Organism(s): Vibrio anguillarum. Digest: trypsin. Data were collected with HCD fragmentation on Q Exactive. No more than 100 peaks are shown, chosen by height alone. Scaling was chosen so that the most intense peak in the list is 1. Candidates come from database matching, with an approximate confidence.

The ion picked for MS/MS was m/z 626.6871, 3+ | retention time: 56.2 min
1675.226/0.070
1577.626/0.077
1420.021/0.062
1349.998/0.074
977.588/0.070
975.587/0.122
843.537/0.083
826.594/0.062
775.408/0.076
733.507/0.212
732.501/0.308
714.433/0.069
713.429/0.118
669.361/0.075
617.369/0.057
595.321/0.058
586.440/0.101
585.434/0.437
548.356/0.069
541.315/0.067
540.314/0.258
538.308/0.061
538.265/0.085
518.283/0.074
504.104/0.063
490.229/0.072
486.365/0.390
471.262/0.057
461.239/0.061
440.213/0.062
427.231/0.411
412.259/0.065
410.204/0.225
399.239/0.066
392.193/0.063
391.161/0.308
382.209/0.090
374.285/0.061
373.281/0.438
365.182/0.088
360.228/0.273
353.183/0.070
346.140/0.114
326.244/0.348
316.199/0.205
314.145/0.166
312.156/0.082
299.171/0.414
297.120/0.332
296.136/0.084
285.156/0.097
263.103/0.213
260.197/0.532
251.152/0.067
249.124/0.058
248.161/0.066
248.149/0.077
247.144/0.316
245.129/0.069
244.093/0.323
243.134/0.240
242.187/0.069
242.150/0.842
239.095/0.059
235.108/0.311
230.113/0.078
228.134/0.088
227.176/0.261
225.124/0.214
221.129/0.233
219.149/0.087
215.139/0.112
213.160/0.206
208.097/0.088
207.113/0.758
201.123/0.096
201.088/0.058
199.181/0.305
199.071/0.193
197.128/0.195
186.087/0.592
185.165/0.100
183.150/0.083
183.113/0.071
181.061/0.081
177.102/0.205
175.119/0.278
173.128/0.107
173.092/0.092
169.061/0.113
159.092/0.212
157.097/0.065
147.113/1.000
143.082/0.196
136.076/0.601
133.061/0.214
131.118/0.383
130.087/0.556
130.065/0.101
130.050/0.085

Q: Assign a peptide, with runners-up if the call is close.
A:
  LQGQIESFDQFVILLK | 99%

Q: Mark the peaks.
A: 147.113: y1; 260.197: y2; 373.281: y3; 486.365: y4; 585.434: y5; 732.501: y6; 975.587: y8; 242.150: b2; 299.171: b3; 427.231: b4; 540.314: b5; 669.361: b6; 130.087: y1-NH3; 242.187: y2-H2O; 843.537: y7-NH3; 225.124: b2-NH3; 410.204: b4-NH3; 314.145: internal QGQ; 326.244: internal VIL; 360.228: internal FVI; 391.161: internal FDQ; 490.229: internal DQFV; 374.285: y3 iso1; 541.315: b5 iso1; 586.440: y5 iso1; 733.507: y6 iso1

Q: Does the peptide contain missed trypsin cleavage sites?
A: There are none.